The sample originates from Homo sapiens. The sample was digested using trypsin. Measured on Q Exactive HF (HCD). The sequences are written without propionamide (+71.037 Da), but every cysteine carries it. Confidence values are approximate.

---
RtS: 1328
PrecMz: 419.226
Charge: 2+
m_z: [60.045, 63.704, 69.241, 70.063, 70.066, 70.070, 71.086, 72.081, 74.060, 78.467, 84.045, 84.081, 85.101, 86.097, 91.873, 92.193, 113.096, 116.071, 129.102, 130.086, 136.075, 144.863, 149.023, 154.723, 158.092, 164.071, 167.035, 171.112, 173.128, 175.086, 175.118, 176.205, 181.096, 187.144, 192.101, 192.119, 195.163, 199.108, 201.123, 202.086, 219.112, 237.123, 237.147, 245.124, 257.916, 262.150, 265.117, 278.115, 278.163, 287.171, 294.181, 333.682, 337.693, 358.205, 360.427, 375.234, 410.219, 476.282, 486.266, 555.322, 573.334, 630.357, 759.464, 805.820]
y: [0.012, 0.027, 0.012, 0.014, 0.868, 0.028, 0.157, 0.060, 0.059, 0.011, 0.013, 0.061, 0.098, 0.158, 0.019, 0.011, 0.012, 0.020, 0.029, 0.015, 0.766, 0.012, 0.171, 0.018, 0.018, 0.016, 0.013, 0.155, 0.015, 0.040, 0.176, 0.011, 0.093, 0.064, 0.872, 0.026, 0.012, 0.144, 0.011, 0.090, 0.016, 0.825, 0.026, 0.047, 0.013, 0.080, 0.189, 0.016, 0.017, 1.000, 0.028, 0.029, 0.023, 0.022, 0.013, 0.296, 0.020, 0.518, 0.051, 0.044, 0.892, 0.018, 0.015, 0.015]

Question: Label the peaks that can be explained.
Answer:
175.118	y1 +R
262.150	y2 +S
375.234	y3 +I
476.282	y4 +T
573.334	y5 +P
287.171	y5^2+
337.693	y6^2+ +T
265.117	b2 +YT
158.092	y1-NH3
245.124	y2-NH3
358.205	y3-NH3
555.322	y5-H2O
278.163	y5-H2O^2+
237.123	a2
410.219	precursor-H2O^2+
171.112	internal-TP-CO
173.128	internal-IS-CO
181.096	internal-TP-H2O
199.108	internal-TP
201.123	internal-IS
60.045	imm S
70.066	imm P
74.060	imm T
86.097	imm L/I
136.075	imm Y

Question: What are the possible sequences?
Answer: YTPTISR, 0.99